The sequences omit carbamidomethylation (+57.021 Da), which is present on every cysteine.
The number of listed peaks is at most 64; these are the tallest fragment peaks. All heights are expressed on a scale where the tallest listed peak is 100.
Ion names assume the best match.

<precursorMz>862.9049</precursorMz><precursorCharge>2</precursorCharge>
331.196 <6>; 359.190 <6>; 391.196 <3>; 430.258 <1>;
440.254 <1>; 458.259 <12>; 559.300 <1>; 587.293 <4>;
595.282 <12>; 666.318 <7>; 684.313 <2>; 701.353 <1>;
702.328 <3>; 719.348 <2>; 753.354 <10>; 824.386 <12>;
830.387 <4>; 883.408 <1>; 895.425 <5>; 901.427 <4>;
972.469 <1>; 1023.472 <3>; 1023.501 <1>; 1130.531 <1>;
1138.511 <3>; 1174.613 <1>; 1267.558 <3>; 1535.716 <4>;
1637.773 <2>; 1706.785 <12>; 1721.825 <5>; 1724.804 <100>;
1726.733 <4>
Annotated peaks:
- y3, 391.196
- y5, 595.282
- y6, 666.318
- y7, 753.354
- y8, 824.386
- y9, 895.425
- y10, 1023.472
- y11, 1138.511
- y12, 1267.558
- y16, 1637.773
- b4, 359.190
- b5, 458.259
- b7, 702.328
- b8, 830.387
- b9, 901.427
- b10, 972.469
- b12, 1130.531
- b5-H2O, 440.254
- b7-H2O, 684.313
- b9-H2O, 883.408
- a4, 331.196
- parent, 1724.804
Top candidate: STGLVEDQAASAGFDTR
Estimated probability: 0.99
Close rivals: none found
PTMs: none; Calculated monoisotopic mass: 1723.8013 Da; Precursor error: -3.5 ppm; Explained intensity: 85%; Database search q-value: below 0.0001; From protein: Two component regulator propeller domain protein (Amuc_0371, B2UN98); Location: 171-187; Residues whose order the peaks leave open: T2-L4, G13-F14, D15-R17

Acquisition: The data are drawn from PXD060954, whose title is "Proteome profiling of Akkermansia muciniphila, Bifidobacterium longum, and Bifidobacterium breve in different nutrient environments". Sample species: Akkermansia muciniphila ATCC BAA-835. Experimental condition: strain: ATCC BAA-835; treatment: monoculture; medium: BHI base medium; material: cell pellet; time: 24 h. The protease here was trypsin. Data were collected on timsTOF Pro.